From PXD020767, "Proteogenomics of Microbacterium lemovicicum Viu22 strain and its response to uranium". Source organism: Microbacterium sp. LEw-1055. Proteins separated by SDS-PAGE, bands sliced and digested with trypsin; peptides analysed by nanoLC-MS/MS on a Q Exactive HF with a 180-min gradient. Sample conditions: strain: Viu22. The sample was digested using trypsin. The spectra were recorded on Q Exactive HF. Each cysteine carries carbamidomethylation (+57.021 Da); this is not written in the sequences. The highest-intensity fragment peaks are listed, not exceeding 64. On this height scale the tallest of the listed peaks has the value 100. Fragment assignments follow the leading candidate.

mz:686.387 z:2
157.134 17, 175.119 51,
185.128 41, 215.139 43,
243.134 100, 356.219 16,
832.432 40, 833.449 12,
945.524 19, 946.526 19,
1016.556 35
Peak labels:
m/z 175.12: y1
m/z 832.43: y7
m/z 945.52: y8
m/z 1016.56: y9
m/z 243.13: b2
m/z 356.22: b3
m/z 215.14: a2
m/z 157.13: IA-28 internal
m/z 185.13: IA internal
m/z 946.53: y8 M+1
First choice: LEIALMNLALDR
Match probability: 90%
Alternative assignments: -
Molecular formula: C60H106N16O18S
Intensity explained: 97%
Precursor neutral mass: 1370.759 Da
Residues the ladder does not order: L1-E2, M6-D11